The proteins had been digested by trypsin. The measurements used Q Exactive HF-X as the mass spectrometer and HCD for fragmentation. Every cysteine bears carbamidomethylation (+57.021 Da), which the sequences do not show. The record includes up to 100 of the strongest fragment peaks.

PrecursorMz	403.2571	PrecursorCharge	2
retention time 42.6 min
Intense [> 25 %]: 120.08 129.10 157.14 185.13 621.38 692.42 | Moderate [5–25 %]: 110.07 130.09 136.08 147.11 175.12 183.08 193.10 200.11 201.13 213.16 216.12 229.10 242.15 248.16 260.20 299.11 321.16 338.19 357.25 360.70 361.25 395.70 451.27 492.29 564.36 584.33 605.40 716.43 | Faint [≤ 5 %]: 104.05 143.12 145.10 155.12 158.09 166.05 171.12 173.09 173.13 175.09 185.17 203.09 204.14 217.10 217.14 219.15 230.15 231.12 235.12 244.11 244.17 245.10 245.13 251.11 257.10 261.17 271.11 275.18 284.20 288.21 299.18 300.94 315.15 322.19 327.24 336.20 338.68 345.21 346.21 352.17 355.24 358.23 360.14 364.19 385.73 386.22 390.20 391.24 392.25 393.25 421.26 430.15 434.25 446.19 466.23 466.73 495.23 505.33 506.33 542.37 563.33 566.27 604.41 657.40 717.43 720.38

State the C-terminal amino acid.
It is arginine (R).

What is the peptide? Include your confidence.
  IAGLIYR: 98%

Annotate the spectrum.
175.12	y1
338.19	y2
451.27	y3
564.36	y4
621.38	y5
692.42	y6
185.13	b2
242.15	b3
355.24	b4
158.09	y1-NH3
321.16	y2-NH3
434.25	y3-NH3
157.14	a2
327.24	a4
143.12	int(GL-CO)
171.12	int(GL)
284.20	int(GLI)
136.08	imm. Y

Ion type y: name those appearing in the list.
y1, y2, y3, y4, y5 and y6.

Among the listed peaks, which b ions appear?
b2, b3 and b4.